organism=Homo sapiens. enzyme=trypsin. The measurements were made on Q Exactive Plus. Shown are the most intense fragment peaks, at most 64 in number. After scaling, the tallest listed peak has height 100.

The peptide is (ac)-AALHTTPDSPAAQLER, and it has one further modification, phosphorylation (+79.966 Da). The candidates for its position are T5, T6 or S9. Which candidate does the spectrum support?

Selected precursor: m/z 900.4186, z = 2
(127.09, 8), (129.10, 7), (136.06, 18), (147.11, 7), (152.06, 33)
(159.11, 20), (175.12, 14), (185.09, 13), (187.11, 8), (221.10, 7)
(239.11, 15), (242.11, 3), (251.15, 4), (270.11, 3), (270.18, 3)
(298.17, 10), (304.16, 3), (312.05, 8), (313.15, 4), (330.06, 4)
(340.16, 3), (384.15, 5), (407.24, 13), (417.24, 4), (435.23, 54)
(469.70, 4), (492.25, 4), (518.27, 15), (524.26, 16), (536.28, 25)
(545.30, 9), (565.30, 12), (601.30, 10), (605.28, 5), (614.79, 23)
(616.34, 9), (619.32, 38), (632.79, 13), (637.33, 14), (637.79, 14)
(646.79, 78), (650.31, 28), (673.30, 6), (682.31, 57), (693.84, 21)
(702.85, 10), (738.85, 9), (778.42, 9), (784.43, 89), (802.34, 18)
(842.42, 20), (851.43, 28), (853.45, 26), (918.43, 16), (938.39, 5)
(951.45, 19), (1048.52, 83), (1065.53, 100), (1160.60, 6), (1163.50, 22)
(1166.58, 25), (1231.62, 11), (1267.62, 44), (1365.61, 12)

So it is S9: (ac)-AALHTTPDS(ph)PAAQLER. Evidence: b6 at 637.33 and y10 at 1163.50. Fits S9. Does not fit T6. The modification must be on S9, not on T5, to fit b5 at 536.28, b6 at 637.33 and y10 at 1163.50.

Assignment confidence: 99%
Peaks accounted for:
175.12  y1
185.09  b2
221.10  HT-H2O internal
239.11  HT internal
251.15  LH internal
270.18  a3
298.17  b3
304.16  y2
340.16  HTT internal
407.24  a4
417.24  y3
435.23  b4
518.27  b5-H2O
536.28  b5
545.30  y4
616.34  y5
619.32  b6-H2O
637.33  b6
702.85  y13-H3PO4++
784.43  y7
851.43  prec-H3PO4++
853.45  y8-H3PO4
918.43  b9-H3PO4
1065.53  y10-H3PO4
1163.50  y10
1166.58  y11-H3PO4
1267.62  y12-H3PO4
1365.61  y12